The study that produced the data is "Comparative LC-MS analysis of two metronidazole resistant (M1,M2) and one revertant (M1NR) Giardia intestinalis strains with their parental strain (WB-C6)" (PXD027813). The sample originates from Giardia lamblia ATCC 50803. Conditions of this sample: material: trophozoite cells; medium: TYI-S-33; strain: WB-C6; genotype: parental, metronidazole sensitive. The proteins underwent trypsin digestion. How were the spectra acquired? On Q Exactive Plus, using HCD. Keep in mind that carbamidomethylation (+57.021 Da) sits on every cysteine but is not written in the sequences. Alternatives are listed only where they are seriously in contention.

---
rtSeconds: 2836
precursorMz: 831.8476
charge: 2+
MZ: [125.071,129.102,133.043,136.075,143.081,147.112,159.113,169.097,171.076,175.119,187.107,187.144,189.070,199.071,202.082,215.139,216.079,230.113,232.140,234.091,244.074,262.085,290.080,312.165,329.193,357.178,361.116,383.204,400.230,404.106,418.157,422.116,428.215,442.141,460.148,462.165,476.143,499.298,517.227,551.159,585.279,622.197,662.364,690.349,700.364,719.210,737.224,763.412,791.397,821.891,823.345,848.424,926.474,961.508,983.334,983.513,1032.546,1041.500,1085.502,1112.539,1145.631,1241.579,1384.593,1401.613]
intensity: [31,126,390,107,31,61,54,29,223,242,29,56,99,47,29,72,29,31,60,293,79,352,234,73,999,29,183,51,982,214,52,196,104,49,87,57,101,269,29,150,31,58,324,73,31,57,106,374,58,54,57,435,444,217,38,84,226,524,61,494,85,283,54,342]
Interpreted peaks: 175.119 [y1+ +R]; 232.140 [y2+ +G]; 329.193 [y3+ +P]; 400.230 [y4+ +A]; 499.298 [y5+ +V]; 662.364 [y6+ +Y]; 763.412 [y7+ +T]; 926.474 [y8+ +Y]; 1041.500 [y9+ +D]; 1112.539 [y10+ +A]; 1241.579 [y11+ +E]; 1401.613 [y12+ +C]; 262.085 [b2+ +CT]; 422.116 [b3+ +C]; 551.159 [b4+ +E]; 622.197 [b5+ +A]; 737.224 [b6+ +D]; 312.165 [y3-NH3+]; 383.204 [y4-NH3+]; 1384.593 [y12-NH3+]; 244.074 [b2-H2O+]; 404.106 [b3-H2O+]; 719.210 [b6-H2O+]; 133.043 [a1+]; 234.091 [a2+]; 169.097 [AP internal]; 290.080 [CE internal]; 361.116 [CEA internal]; 462.165 [TCEA internal]; 476.143 [CEAD internal]; 136.075 [Y immonium]
Ranked matches:
1. CTCEADYTYVAPGR (confidence 0.99)
Modified residues: only the fixed ones
Monoisotopic mass: 1661.6814 Da
Matched intensity: 75%
Cleavages seen: 12 of 13
Protein match: High cysteine membrane protein EGF-like (GL50803_00114626, A8BWG3)
Organism: Giardia intestinalis
Neutral mass: 1661.681 Da